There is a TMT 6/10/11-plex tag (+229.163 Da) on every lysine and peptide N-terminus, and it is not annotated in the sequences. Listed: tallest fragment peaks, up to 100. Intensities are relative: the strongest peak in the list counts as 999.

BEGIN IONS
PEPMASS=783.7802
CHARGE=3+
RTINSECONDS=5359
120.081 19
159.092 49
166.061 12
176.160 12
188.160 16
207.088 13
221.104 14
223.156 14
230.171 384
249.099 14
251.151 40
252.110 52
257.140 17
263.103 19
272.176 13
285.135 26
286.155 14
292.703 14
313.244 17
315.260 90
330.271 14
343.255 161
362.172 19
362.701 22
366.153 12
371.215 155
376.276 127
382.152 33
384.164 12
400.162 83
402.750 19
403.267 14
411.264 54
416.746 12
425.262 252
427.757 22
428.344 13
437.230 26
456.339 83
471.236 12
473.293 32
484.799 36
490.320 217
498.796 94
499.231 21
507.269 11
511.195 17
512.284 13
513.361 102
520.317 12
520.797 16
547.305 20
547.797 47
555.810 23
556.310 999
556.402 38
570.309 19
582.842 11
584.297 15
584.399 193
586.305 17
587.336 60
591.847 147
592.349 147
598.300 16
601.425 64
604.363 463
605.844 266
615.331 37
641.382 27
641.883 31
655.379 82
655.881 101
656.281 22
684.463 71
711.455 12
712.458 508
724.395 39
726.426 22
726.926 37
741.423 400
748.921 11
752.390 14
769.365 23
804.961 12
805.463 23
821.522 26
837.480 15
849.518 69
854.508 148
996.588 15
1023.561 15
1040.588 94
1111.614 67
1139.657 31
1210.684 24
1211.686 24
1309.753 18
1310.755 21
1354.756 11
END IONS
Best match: IIGAQHFDVVWLHNNK - 99%
Modifications: only the fixed ones | Molecular formula: C104[13C]8H171N27[15N]2O26 | Calculated mass: 2348.3159 Da | Backbone bonds with an ion: 15 of 15 | Protein: Bent, isoform F (bt, D1YSG0) | Position in protein: 8763-8778 | Species: Drosophila melanogaster | Measured neutral mass: 2348.319 Da | Stretches of unproven order: none
Assigned peaks: 120.081 [imm(F)]; 159.092 [imm(W)]; 223.156 [int. LH-CO]; 230.171 [tag ion]; 251.151 [int. LH]; 252.110 [int. HN]; 257.140 [int. HF-CO]; 263.103 [int. FD]; 285.135 [int. HF]; 286.155 [int. VW]; 315.260 [a1]; 343.255 [b1]; 362.172 [int. FDV]; 362.701 [y4-NH3++]; 366.153 [int. HNN]; 371.215 [y4++]; 376.276 [y1]; 400.162 [int. HFD]; 416.746 [b6-NH3++]; 425.262 [b6++]; 427.757 [y5++]; 428.344 [a2]; 437.230 [int. WLH]; 456.339 [b2]; 473.293 [y2-NH3]; 490.320 [y2]; 498.796 [b7++]; 499.231 [int. HFDV]; 512.284 [y6-NH3++]; 513.361 [b3]; 520.797 [y6++]; 547.305 [b8-H2O++]; 547.797 [b8-NH3++]; 556.310 [b8++]; 556.402 [a4]; 584.399 [b4]; 587.336 [y3-NH3]; 604.363 [y3]; 605.844 [b9++]; 655.379 [b10++]; 655.881 [b10++ iso1]; 684.463 [a5]; 712.458 [b5]; 724.395 [y4-NH3]; 741.423 [y4]; 804.961 [b12++]; 805.463 [b12++ iso1]; 821.522 [a6]; 837.480 [y5-NH3]; 849.518 [b6]; 854.508 [y5]; 996.588 [b7]; 1023.561 [y6-NH3]; 1040.588 [y6]; 1111.614 [b8]; 1139.657 [y7]; 1210.684 [b9]; 1211.686 [b9 iso1]; 1309.753 [b10]; 1310.755 [b10 iso1]

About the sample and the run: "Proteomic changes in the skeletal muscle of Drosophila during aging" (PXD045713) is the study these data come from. Taxon: Drosophila melanogaster. The sample: run type: fraction series; strain: w1118; material: thorax (skeletal muscle), male; mixed conditions: age 1 week and 8 weeks; fraction: 12. enzyme=trypsin. The instrument was Orbitrap Fusion, and the fragmentation method was HCD.